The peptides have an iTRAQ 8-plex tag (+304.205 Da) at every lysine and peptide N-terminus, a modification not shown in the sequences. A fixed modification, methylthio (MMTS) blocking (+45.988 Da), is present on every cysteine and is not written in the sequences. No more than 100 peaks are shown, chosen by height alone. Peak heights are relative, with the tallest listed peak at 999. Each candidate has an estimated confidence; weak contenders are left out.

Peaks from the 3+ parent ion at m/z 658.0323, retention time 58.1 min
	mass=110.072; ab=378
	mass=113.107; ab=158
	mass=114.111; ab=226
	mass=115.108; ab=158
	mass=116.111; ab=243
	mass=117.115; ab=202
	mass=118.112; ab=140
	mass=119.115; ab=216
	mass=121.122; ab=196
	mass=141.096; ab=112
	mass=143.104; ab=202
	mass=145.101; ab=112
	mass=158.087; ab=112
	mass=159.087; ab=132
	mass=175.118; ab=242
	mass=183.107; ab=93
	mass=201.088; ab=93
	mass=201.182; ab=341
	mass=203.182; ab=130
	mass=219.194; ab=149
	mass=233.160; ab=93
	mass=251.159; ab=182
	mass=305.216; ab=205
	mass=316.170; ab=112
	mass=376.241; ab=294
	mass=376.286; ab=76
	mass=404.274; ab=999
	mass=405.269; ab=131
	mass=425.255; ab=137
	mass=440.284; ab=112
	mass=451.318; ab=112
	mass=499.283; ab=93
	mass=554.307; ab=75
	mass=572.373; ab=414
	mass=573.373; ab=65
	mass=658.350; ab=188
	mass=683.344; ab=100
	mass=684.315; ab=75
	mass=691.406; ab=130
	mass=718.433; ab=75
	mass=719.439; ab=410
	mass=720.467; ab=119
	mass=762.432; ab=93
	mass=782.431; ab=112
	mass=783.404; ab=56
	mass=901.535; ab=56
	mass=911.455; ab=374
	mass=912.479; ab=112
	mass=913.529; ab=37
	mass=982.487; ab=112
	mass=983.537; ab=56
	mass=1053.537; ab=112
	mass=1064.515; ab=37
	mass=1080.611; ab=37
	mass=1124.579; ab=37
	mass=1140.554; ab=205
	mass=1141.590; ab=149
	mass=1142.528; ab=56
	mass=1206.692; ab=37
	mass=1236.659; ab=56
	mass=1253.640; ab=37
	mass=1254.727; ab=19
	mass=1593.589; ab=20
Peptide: VPAFLSAAEVEEHLR - confident, 99%
Calculated monoisotopic mass: 1971.0732 Da; Error: +0.9 ppm; Bond coverage: 12 of 14; From protein: Ketimine reductase mu-crystallin (CRYM, Q14894); Location: 4-18; Precursor neutral mass: 1971.075 Da; Residues the ladder does not order: P2-A3, H13-L14
Matched peaks:
m/z 175.12: y1
m/z 425.26: y3
m/z 554.31: y4
m/z 683.34: y5
m/z 782.43: y6
m/z 911.46: y7
m/z 982.49: y8
m/z 1053.54: y9
m/z 1140.55: y10
m/z 1253.64: y11
m/z 404.27: b1
m/z 572.37: b3
m/z 719.44: b4
m/z 901.54: b6-H2O
m/z 376.29: a1
m/z 201.09: int(AE)
m/z 110.07: Imm-H
m/z 113.11: reporter
m/z 114.11: reporter
m/z 115.11: reporter
m/z 116.11: reporter
m/z 117.12: reporter
m/z 118.11: reporter
m/z 119.12: reporter
m/z 121.12: reporter
m/z 573.37: b3+i

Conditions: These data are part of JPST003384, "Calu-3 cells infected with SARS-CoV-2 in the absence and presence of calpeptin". The sample was prepared from Homo sapiens. Enzymatic digestion was performed using trypsin. Instrument: TripleTOF 5600.